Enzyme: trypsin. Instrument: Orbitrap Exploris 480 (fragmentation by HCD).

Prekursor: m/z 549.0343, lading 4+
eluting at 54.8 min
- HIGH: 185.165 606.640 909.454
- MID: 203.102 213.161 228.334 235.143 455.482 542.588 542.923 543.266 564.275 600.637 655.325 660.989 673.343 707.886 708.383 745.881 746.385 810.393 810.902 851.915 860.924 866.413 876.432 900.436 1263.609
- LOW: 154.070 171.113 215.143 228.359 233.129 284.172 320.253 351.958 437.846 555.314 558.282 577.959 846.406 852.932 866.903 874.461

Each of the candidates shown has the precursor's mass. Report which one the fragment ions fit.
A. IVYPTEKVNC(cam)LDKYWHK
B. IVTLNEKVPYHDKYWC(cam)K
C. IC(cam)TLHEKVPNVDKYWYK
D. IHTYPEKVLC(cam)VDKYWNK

A.

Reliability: 0.99
Ion assignments: 284.172 is y2, 876.432 is y6, 1263.609 is y9, 745.881 is y11 2+, 810.393 is y12 2+, 860.924 is y13 2+, 909.454 is y14 2+, 606.640 is y14 3+, 660.989 is y15 3+, 213.161 is b2, 851.915 is y13-H2O 2+, 900.436 is y14-H2O 2+, 185.165 is a2, 555.314 is int. PTEKV, 746.385 is y11 2+ M+1, 810.902 is y12 2+ M+1